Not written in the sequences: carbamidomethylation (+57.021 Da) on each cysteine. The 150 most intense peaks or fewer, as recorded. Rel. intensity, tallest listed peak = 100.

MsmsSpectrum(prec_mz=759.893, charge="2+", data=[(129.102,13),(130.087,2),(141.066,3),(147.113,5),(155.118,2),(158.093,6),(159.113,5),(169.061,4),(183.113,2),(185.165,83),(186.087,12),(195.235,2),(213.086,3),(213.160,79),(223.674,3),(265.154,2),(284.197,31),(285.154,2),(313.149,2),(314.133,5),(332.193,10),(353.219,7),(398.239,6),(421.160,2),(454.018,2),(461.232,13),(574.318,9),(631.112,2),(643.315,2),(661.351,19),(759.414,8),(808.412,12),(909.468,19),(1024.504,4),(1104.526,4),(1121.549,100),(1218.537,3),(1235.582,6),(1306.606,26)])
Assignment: LVANPDTFSIENAK - secure
Explained intensity: 85%
Backbone bonds with an ion: 11 of 13
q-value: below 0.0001
Neutral mass: 1517.771 Da
Order taken from the database: L1-V2, N12-A13
Assigned peaks:
| m/z | ion |
|---|---|
| 129.10 | y1-H2O |
| 130.09 | y1-NH3 |
| 147.11 | y1 |
| 158.09 | internal AN-CO |
| 185.17 | a2 |
| 186.09 | internal AN |
| 213.09 | internal PD |
| 213.16 | b2 |
| 284.20 | b3 |
| 285.15 | internal VAN |
| 314.13 | internal PDT |
| 332.19 | y3 |
| 398.24 | b4 |
| 461.23 | y4 |
| 574.32 | y5 |
| 661.35 | y6 |
| 808.41 | y7 |
| 909.47 | y8 |
| 1024.50 | y9 |
| 1104.53 | y10-NH3 |
| 1121.55 | y10 |
| 1235.58 | y11 |

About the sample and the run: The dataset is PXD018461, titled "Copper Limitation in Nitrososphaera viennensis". Species: Nitrososphaera viennensis EN76. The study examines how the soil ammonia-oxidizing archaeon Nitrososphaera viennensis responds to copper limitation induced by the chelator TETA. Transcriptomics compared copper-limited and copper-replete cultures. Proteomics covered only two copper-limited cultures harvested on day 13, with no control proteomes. Conditions of this sample: strain: EN76; material: cells; treatment: copper limitation (TETA chelator); time: 13 days; extract: TRIzol protein extract. Cleavage enzyme: trypsin. Data were collected on Q Exactive Plus. These are deconvoluted peaks, so an ion of higher charge, the precursor included, can appear at its 1+ m/z.